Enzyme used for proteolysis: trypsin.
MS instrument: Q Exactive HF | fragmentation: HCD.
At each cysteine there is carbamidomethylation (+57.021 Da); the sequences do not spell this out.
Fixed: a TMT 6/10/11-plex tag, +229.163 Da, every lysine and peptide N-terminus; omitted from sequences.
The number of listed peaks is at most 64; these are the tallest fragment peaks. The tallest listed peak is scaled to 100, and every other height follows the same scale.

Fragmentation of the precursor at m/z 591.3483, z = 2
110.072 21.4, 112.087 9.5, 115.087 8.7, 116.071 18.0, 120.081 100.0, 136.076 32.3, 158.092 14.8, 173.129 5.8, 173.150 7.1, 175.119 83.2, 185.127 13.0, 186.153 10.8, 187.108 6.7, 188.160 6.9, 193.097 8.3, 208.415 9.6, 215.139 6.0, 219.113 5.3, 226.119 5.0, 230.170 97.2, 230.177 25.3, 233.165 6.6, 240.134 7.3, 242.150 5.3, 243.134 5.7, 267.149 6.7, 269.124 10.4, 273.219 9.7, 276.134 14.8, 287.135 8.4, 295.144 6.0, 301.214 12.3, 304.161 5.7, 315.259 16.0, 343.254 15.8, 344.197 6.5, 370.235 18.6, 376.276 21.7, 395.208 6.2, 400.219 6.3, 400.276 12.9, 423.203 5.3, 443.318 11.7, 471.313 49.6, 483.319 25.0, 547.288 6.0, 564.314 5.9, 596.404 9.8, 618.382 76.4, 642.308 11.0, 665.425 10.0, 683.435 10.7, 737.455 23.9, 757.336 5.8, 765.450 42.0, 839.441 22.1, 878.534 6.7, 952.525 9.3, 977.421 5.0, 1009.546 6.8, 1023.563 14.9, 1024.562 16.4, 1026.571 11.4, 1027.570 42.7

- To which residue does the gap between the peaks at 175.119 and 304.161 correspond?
  Subtraction gives 129.042, which matches the residue mass of glutamate (E) (129.043).

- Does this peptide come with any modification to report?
  No, there is none to report.

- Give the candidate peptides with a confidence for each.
  LGAFFLER
Confidence: 99%

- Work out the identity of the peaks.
  120.081 immonium F | 230.170 whole tag | 175.119 y1 | 618.382 b4 | 471.313 b3 | 765.450 b5 | 737.455 a5 | 839.441 y7 | 315.259 a1 | 343.254 b1 | 276.134 internal GAF | 158.092 y1-NH3 | 400.276 b2 | 443.318 a3 | 112.087 immonium R-NH3 | 287.135 y2-NH3 | 878.534 b6 | 267.149 internal FF-CO | 400.219 y3-NH3 | 215.139 internal LE-CO | 547.288 y4-NH3 | 295.144 internal FF | 564.314 y4 | 243.134 internal LE | 304.161 y2 | 423.203 internal GAFF | 219.113 internal AF

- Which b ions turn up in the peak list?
  b1, b2, b3, b4, b5 and b6.

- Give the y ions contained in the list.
  y1, y2, y4 and y7.

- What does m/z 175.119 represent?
  The ion y1 gives the peak at m/z 175.119; it corresponds to the last residue (R), charge 1+.

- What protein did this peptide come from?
  DNA replication complex GINS protein PSF3 (GINS3, Q9BRX5), residues 43 to 50.